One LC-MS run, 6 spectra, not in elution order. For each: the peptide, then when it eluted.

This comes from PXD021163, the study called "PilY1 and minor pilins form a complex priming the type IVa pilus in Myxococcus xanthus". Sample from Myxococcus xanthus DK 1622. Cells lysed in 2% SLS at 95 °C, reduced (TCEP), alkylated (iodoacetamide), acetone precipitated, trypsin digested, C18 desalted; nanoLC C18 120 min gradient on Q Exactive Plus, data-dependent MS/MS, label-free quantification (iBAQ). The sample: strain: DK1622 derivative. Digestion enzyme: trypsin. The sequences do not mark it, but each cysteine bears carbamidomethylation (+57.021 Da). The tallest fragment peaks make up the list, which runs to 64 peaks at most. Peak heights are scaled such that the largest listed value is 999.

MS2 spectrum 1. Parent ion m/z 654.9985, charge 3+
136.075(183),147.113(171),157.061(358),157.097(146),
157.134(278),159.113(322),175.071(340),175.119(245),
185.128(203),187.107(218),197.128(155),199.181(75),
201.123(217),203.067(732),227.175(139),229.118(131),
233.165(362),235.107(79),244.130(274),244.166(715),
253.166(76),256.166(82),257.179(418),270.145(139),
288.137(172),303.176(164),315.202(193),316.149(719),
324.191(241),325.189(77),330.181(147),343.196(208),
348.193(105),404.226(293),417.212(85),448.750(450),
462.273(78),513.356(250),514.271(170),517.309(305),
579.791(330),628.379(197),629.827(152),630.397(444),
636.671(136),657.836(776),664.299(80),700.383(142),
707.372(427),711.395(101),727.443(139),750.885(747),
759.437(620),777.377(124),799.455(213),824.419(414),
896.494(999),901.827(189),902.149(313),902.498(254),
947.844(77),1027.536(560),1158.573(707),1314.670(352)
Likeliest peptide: SDLFSVGVMMHELITGAR (confidence 99%)
Explained peaks:
136.075(183) <?>,147.113(171) <?>,157.061(358) <?>,157.097(146) <int(VG)>,
157.134(278) <?>,159.113(322) <int(SV-CO)>,175.071(340) <a2>,175.119(245) <y1>,
185.128(203) <?>,187.107(218) <int(SV)>,197.128(155) <?>,199.181(75) <int(LI-CO)>,
201.123(217) <int(DL-CO)>,203.067(732) <b2>,227.175(139) <int(LI)>,229.118(131) <int(DL)>,
233.165(362) <?>,235.107(79) <int(FS)>,244.130(274) <int(SVG)>,244.166(715) <?>,
253.166(76) <?>,256.166(82) <int(VGV)>,257.179(418) <?>,270.145(139) <?>,
288.137(172) <int(GVM)>,303.176(164) <y3>,315.202(193) <?>,316.149(719) <b3>,
324.191(241) <?>,325.189(77) <?>,330.181(147) <int(LFS-H2O)>,343.196(208) <int(SVGV)>,
348.193(105) <int(LFS)>,404.226(293) <y4>,417.212(85) <?>,448.750(450) <y8²⁺>,
462.273(78) <?>,513.356(250) <?>,514.271(170) <y9²⁺>,517.309(305) <y5>,
579.791(330) <y10²⁺>,628.379(197) <?>,629.827(152) <?>,630.397(444) <y6>,
636.671(136) <?>,657.836(776) <y12²⁺>,664.299(80) <?>,700.383(142) <?>,
707.372(427) <y13²⁺>,711.395(101) <?>,727.443(139) <?>,750.885(747) <y14²⁺>,
759.437(620) <y7>,777.377(124) <?>,799.455(213) <?>,824.419(414) <y15²⁺>,
896.494(999) <y8>,901.827(189) <?>,902.149(313) <?>,902.498(254) <?>,
947.844(77) <?>,1027.536(560) <y9>,1158.573(707) <y10>,1314.670(352) <y12>
RT: 115.0 min

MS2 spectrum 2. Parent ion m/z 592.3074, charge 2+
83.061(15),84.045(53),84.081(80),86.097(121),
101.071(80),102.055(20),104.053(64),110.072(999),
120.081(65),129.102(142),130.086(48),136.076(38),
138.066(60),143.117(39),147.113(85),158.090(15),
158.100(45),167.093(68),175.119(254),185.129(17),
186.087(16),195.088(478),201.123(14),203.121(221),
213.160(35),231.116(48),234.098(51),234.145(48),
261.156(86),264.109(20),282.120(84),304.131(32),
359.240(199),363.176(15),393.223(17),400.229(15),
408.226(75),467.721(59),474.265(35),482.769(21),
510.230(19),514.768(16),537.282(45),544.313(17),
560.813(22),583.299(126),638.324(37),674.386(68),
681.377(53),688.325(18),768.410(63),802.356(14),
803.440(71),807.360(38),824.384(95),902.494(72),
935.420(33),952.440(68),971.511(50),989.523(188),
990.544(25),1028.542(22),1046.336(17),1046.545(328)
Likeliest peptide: HGSVETVDLAR (confidence 99%)
Explained peaks:
83.061(15) <?>,84.045(53) <Imm-E-H2O>,84.081(80) <?>,86.097(121) <Imm-L/I>,
101.071(80) <?>,102.055(20) <Imm-E>,104.053(64) <?>,110.072(999) <Imm-H>,
120.081(65) <?>,129.102(142) <?>,130.086(48) <?>,136.076(38) <?>,
138.066(60) <?>,143.117(39) <?>,147.113(85) <?>,158.090(15) <y1-NH3>,
158.100(45) <?>,167.093(68) <a2>,175.119(254) <y1>,185.129(17) <int(LA)>,
186.087(16) <?>,195.088(478) <b2>,201.123(14) <int(TV)>,203.121(221) <?>,
213.160(35) <?>,231.116(48) <?>,234.098(51) <?>,234.145(48) <?>,
261.156(86) <?>,264.109(20) <b3-H2O>,282.120(84) <b3>,304.131(32) <?>,
359.240(199) <y3>,363.176(15) <b4-H2O>,393.223(17) <?>,400.229(15) <?>,
408.226(75) <?>,467.721(59) <?>,474.265(35) <y4>,482.769(21) <?>,
510.230(19) <b5>,514.768(16) <y10-H2O²⁺>,537.282(45) <?>,544.313(17) <?>,
560.813(22) <?>,583.299(126) <p-H2O²⁺>,638.324(37) <?>,674.386(68) <y6>,
681.377(53) <?>,688.325(18) <?>,768.410(63) <?>,802.356(14) <?>,
803.440(71) <?>,807.360(38) <b8-H2O>,824.384(95) <?>,902.494(72) <y8>,
935.420(33) <?>,952.440(68) <?>,971.511(50) <y9-H2O>,989.523(188) <y9>,
990.544(25) <?>,1028.542(22) <y10-H2O>,1046.336(17) <?>,1046.545(328) <y10>
RT: 23.5 min

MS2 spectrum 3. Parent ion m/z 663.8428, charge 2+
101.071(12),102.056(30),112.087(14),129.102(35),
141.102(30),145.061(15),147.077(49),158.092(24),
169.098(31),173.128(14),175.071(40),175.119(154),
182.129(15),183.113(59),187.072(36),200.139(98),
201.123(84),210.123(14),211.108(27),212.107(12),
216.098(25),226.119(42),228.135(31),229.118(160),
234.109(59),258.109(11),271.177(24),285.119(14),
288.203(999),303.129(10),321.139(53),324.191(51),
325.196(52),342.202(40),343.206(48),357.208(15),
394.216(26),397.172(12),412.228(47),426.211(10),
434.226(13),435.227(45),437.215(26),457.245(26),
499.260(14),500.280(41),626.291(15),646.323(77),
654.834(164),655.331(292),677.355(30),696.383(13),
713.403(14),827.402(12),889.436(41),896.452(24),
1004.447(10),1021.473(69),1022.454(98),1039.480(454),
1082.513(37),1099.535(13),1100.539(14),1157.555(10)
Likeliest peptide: QVGEAEGRPDLR (confidence 99%)
Explained peaks:
101.071(12) <a1>,102.056(30) <Imm-E>,112.087(14) <Imm-R-NH3>,129.102(35) <?>,
141.102(30) <?>,145.061(15) <?>,147.077(49) <?>,158.092(24) <y1-NH3>,
169.098(31) <?>,173.128(14) <?>,175.071(40) <?>,175.119(154) <y1>,
182.129(15) <?>,183.113(59) <?>,187.072(36) <int(GE)>,200.139(98) <a2>,
201.123(84) <int(DL-CO)>,210.123(14) <b2-H2O>,211.108(27) <b2-NH3>,212.107(12) <?>,
216.098(25) <?>,226.119(42) <?>,228.135(31) <b2>,229.118(160) <int(DL)>,
234.109(59) <?>,258.109(11) <int(GEA)>,271.177(24) <y2-NH3>,285.119(14) <?>,
288.203(999) <y2>,303.129(10) <?>,321.139(53) <?>,324.191(51) <?>,
325.196(52) <?>,342.202(40) <?>,343.206(48) <?>,357.208(15) <y6²⁺>,
394.216(26) <?>,397.172(12) <b4-NH3>,412.228(47) <?>,426.211(10) <int(GRPD)>,
434.226(13) <?>,435.227(45) <?>,437.215(26) <?>,457.245(26) <y8²⁺>,
499.260(14) <?>,500.280(41) <y4>,626.291(15) <?>,646.323(77) <?>,
654.834(164) <p-H2O²⁺>,655.331(292) <p-NH3²⁺>,677.355(30) <?>,696.383(13) <y6-NH3>,
713.403(14) <y6>,827.402(12) <b8>,889.436(41) <?>,896.452(24) <y8-NH3>,
1004.447(10) <?>,1021.473(69) <b10-H2O>,1022.454(98) <b10-NH3>,1039.480(454) <b10>,
1082.513(37) <y10-NH3>,1099.535(13) <y10>,1100.539(14) <y10 M+1>,1157.555(10) <?>
RT: 17.3 min

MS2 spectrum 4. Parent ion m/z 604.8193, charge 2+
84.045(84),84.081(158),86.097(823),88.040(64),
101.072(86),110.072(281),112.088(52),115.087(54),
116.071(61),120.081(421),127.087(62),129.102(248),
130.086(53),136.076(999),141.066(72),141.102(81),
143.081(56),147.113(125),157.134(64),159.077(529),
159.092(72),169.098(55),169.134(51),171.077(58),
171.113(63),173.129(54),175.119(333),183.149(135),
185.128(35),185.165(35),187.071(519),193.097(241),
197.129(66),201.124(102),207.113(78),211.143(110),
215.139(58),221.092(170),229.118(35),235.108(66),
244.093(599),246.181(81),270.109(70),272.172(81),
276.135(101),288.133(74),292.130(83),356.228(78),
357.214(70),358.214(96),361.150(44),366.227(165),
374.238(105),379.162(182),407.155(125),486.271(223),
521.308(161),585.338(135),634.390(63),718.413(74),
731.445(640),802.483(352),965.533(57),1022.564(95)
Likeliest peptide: DAGYAPLFQVK (confidence 99%)
Explained peaks:
84.045(84) <Imm-Q-NH3>,84.081(158) <Imm-K-NH3>,86.097(823) <Imm-L/I>,88.040(64) <a1>,
101.072(86) <Imm-Q>,110.072(281) <?>,112.088(52) <?>,115.087(54) <?>,
116.071(61) <?>,120.081(421) <Imm-F>,127.087(62) <?>,129.102(248) <y1-H2O>,
130.086(53) <y1-NH3>,136.076(999) <Imm-Y>,141.066(72) <?>,141.102(81) <int(AP-CO)>,
143.081(56) <?>,147.113(125) <y1>,157.134(64) <?>,159.077(529) <a2>,
159.092(72) <?>,169.098(55) <int(AP)>,169.134(51) <?>,171.077(58) <?>,
171.113(63) <?>,173.129(54) <?>,175.119(333) <?>,183.149(135) <int(PL-CO)>,
185.128(35) <?>,185.165(35) <?>,187.071(519) <b2>,193.097(241) <int(GY-CO)>,
197.129(66) <?>,201.124(102) <?>,207.113(78) <int(YA-CO)>,211.143(110) <int(PL)>,
215.139(58) <?>,221.092(170) <int(GY)>,229.118(35) <?>,235.108(66) <int(YA)>,
244.093(599) <b3>,246.181(81) <y2>,270.109(70) <?>,272.172(81) <?>,
276.135(101) <int(FQ)>,288.133(74) <?>,292.130(83) <int(AGY)>,356.228(78) <y3-H2O>,
357.214(70) <y3-NH3>,358.214(96) <int(PLF)>,361.150(44) <?>,366.227(165) <y6²⁺>,
374.238(105) <y3>,379.162(182) <a4>,407.155(125) <b4>,486.271(223) <int(PLFQ)>,
521.308(161) <y4>,585.338(135) <int(PLFQV)>,634.390(63) <y5>,718.413(74) <?>,
731.445(640) <y6>,802.483(352) <y7>,965.533(57) <?>,1022.564(95) <y9>
RT: 65.9 min

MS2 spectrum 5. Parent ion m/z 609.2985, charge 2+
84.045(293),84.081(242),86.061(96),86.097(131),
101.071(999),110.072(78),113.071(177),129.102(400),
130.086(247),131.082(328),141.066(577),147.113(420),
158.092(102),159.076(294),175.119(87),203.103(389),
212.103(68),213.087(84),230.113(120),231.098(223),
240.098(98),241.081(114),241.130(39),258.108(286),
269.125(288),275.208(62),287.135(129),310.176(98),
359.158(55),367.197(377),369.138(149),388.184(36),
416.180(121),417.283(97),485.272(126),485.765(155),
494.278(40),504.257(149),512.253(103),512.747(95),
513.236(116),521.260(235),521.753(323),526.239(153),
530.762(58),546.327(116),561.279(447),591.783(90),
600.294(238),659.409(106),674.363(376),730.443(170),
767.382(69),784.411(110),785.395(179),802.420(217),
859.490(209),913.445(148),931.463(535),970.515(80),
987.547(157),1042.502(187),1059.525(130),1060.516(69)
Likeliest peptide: GTQEQLGHGYK (confidence 99%)
Explained peaks:
84.045(293) <Imm-E-H2O>,84.081(242) <Imm-K-NH3>,86.061(96) <?>,86.097(131) <Imm-L/I>,
101.071(999) <Imm-Q>,110.072(78) <Imm-H>,113.071(177) <?>,129.102(400) <y1-H2O>,
130.086(247) <y1-NH3>,131.082(328) <a2>,141.066(577) <b2-H2O>,147.113(420) <y1>,
158.092(102) <?>,159.076(294) <b2>,175.119(87) <?>,203.103(389) <?>,
212.103(68) <int(TQ-H2O)>,213.087(84) <?>,230.113(120) <int(TQ)>,231.098(223) <?>,
240.098(98) <int(QE-H2O)>,241.081(114) <?>,241.130(39) <?>,258.108(286) <int(QE)>,
269.125(288) <b3-H2O>,275.208(62) <?>,287.135(129) <b3>,310.176(98) <y2>,
359.158(55) <?>,367.197(377) <y3>,369.138(149) <?>,388.184(36) <a4>,
416.180(121) <b4>,417.283(97) <?>,485.272(126) <?>,485.765(155) <?>,
494.278(40) <?>,504.257(149) <y4>,512.253(103) <?>,512.747(95) <?>,
513.236(116) <?>,521.260(235) <y9-H2O²⁺>,521.753(323) <y9-NH3²⁺>,526.239(153) <?>,
530.762(58) <?>,546.327(116) <?>,561.279(447) <y5>,591.783(90) <?>,
600.294(238) <p-H2O²⁺>,659.409(106) <?>,674.363(376) <y6>,730.443(170) <?>,
767.382(69) <?>,784.411(110) <?>,785.395(179) <y7-NH3>,802.420(217) <y7>,
859.490(209) <?>,913.445(148) <y8-H2O>,931.463(535) <y8>,970.515(80) <?>,
987.547(157) <?>,1042.502(187) <y9-NH3>,1059.525(130) <y9>,1060.516(69) <?>
Probably co-isolated: TEQEAIEAAKK/2 at m/z 609.32, with 231.098 b2, 275.208 y2, 359.158 b3, 417.283 y4, 546.327 y5, 659.409 y6, 730.443 y7, 859.490 y8, 987.547 y9
RT: 11.1 min

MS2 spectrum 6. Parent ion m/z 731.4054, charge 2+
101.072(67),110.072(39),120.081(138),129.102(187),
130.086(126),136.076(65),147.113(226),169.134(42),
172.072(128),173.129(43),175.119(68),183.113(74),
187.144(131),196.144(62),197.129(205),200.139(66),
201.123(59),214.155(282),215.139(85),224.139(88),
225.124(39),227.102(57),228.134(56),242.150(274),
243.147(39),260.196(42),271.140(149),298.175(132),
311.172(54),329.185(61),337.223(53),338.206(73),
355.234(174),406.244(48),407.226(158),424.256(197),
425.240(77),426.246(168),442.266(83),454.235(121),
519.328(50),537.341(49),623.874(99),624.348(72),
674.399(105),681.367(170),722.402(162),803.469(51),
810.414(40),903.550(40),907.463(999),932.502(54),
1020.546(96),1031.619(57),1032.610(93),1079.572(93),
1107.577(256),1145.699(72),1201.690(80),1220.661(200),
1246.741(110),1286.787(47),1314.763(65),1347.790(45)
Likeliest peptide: QLLSLPEGPTPPGR (confidence 99%)
Explained peaks:
101.072(67) <a1>,110.072(39) <?>,120.081(138) <?>,129.102(187) <?>,
130.086(126) <?>,136.076(65) <?>,147.113(226) <?>,169.134(42) <?>,
172.072(128) <?>,173.129(43) <int(LS-CO)>,175.119(68) <y1>,183.113(74) <int(LS-H2O)>,
187.144(131) <?>,196.144(62) <?>,197.129(205) <?>,200.139(66) <?>,
201.123(59) <int(LS)>,214.155(282) <a2>,215.139(85) <?>,224.139(88) <b2-H2O>,
225.124(39) <b2-NH3>,227.102(57) <int(PE)>,228.134(56) <?>,242.150(274) <b2>,
243.147(39) <?>,260.196(42) <?>,271.140(149) <?>,298.175(132) <int(SLP)>,
311.172(54) <?>,329.185(61) <?>,337.223(53) <b3-H2O>,338.206(73) <b3-NH3>,
355.234(174) <b3>,406.244(48) <?>,407.226(158) <?>,424.256(197) <b4-H2O>,
425.240(77) <b4-NH3>,426.246(168) <y4>,442.266(83) <b4>,454.235(121) <y9²⁺>,
519.328(50) <?>,537.341(49) <b5-H2O>,623.874(99) <?>,624.348(72) <y6>,
674.399(105) <?>,681.367(170) <y7>,722.402(162) <p-H2O²⁺>,803.469(51) <?>,
810.414(40) <y8>,903.550(40) <?>,907.463(999) <y9>,932.502(54) <?>,
1020.546(96) <y10>,1031.619(57) <?>,1032.610(93) <?>,1079.572(93) <?>,
1107.577(256) <y11>,1145.699(72) <?>,1201.690(80) <?>,1220.661(200) <y12>,
1246.741(110) <?>,1286.787(47) <?>,1314.763(65) <?>,1347.790(45) <?>
RT: 63.4 min